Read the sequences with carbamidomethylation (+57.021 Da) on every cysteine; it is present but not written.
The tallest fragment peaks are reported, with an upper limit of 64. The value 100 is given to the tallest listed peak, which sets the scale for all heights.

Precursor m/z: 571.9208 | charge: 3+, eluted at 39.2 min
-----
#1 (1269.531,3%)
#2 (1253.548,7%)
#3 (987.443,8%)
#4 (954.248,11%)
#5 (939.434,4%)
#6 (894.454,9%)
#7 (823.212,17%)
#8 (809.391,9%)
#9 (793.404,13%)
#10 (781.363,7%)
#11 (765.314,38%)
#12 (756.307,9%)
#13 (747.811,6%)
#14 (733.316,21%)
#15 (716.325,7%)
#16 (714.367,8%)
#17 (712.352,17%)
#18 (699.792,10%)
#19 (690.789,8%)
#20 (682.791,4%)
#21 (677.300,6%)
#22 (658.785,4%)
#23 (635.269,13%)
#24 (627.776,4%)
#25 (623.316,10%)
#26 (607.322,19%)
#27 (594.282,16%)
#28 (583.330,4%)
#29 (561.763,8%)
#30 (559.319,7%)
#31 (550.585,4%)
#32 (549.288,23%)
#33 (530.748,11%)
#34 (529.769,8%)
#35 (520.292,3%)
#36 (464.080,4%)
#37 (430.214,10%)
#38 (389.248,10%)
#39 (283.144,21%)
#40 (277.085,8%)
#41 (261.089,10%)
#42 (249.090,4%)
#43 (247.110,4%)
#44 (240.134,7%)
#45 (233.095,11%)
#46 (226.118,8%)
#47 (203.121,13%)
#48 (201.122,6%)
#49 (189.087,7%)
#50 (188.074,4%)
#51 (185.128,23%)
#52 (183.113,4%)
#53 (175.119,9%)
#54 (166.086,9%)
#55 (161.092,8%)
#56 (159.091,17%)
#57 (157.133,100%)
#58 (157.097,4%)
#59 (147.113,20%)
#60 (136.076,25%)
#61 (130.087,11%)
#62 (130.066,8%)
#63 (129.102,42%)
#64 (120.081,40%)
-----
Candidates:
  AIMESDEEWSM(+15.99)NKK (confidence 50%)
  AIM(+15.99)ESDEEWSMNKK (confidence 45%)
Localization is not certain.
Protein's organism: Homo sapiens
Observed mass: 1712.741 Da
Peaks accounted for (first sequence):
157.133 a2
129.102 y1-H2O
765.314 y12++
185.128 b2
733.316 y12-CH4SO++
147.113 y1
159.091 Imm-W
635.269 y10++
130.087 y1-NH3
623.316 y5
699.792 y11++
389.248 y3
809.391 y6
756.307 y12-H2O++
690.789 y11-H2O++
559.319 y5-CH4SO
550.585 prec-CH4SO+++
1269.531 y10

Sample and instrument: Material from Homo sapiens was analysed. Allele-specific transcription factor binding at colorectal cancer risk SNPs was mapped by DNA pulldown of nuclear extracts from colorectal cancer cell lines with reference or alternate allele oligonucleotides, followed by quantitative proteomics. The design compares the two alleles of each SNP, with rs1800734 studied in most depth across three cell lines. Recorded for this sample: strain: LoVo. Protease: trypsin. Precursor fragmentation: HCD.